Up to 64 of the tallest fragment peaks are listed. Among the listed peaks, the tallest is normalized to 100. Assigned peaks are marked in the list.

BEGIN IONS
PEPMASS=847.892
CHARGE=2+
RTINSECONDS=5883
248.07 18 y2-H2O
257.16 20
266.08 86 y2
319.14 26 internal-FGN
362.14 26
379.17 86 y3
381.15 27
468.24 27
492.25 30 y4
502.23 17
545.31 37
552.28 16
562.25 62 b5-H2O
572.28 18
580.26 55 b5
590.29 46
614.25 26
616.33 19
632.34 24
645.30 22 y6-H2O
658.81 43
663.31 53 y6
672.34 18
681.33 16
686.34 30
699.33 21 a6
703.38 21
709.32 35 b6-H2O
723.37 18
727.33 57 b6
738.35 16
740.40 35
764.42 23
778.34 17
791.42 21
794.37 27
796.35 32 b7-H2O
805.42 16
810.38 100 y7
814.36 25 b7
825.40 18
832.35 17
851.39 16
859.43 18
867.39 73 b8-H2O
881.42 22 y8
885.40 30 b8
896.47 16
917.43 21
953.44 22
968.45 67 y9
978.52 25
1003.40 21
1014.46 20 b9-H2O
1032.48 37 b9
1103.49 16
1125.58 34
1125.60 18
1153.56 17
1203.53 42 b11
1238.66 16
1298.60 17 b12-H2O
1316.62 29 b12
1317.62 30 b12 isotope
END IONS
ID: SLYDTFSAFGNILSC(cam) (very high, 99%)
Calculated monoisotopic mass: 1693.7658 Da | Intensity explained: 55% | Backbone bonds with an ion: 8 of 14 | Observed mass: 1693.769 Da | Residues the ladder does not order: S1-T5, G10-N11, S14-C15

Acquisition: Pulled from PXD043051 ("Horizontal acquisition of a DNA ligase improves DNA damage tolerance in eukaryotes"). Origin (species): Adineta vaga. Proteins were digested with trypsin. For these measurements the instrument was timsTOF Pro.